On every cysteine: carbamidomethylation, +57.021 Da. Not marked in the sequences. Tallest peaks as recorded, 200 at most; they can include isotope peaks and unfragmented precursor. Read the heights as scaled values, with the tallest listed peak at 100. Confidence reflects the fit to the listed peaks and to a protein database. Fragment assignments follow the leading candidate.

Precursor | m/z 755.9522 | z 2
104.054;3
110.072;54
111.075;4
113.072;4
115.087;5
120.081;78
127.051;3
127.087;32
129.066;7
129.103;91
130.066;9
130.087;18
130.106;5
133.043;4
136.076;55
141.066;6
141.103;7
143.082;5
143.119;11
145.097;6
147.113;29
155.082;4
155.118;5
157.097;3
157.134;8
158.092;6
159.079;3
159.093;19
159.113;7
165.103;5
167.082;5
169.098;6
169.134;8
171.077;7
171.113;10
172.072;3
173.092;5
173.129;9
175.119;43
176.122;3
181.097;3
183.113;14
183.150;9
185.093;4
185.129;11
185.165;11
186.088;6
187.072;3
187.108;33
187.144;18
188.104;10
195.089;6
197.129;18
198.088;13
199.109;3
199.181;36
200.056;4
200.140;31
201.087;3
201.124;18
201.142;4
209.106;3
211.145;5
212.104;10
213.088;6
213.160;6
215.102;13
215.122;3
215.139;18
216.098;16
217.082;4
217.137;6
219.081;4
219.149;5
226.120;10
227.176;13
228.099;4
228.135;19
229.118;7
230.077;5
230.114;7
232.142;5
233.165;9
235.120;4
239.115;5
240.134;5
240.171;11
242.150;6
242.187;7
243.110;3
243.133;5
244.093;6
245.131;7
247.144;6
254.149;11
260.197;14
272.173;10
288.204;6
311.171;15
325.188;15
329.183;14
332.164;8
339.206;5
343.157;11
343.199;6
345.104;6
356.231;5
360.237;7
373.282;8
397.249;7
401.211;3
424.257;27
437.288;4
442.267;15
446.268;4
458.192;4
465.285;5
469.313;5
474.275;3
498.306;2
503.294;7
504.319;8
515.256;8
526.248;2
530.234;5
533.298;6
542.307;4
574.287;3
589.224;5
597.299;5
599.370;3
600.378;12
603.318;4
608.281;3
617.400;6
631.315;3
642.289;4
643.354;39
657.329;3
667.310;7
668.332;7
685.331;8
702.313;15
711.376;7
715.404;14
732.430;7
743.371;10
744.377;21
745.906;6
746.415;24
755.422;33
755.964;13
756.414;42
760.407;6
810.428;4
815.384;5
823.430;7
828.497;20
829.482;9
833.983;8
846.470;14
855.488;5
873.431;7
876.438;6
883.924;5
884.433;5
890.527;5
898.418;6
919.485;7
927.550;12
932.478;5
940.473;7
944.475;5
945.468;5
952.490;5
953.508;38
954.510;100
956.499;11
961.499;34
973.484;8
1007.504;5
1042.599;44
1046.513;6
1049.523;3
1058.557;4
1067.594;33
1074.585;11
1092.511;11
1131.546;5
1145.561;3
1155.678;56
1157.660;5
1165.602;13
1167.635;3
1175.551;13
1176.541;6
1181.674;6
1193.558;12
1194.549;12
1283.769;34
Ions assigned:
175.119 y1
288.204 y2
600.378 y5
715.404 y6
828.497 y7
927.550 y8
1042.599 y9
1155.678 y10
1283.769 y11
228.135 b2
356.231 b3
469.313 b4
158.092 y1-NH3
339.206 b3-NH3
200.140 a2
176.122 y1 13C
201.142 a2 13C
Peptide call: NLKLDVLDVVNLR
Certainty: 99%
Could also be: none
Modified residues: none; Molecular formula: C67H119N19O20; Theoretical neutral mass: 1509.8879 Da; Precursor error: +1.3 ppm; Share of listed intensity explained: 14%; Cleavages seen: 9 of 12; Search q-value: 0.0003; Taxon: Enterobacter cloacae; Observed mass: 1509.890 Da; Order not shown by the fragments: N1-L2, V9-N11

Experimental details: Biological source: Enterobacter cloacae. Recorded for this sample: strain: ATCC 23355; material: cell lysate; extract: streptavidin enrichment of click-labelled proteins. For digestion, trypsin was used. Mass spectrometer: Q Exactive Plus. Fragment peaks have been charge-reduced to 1+ wherever their charge could be determined.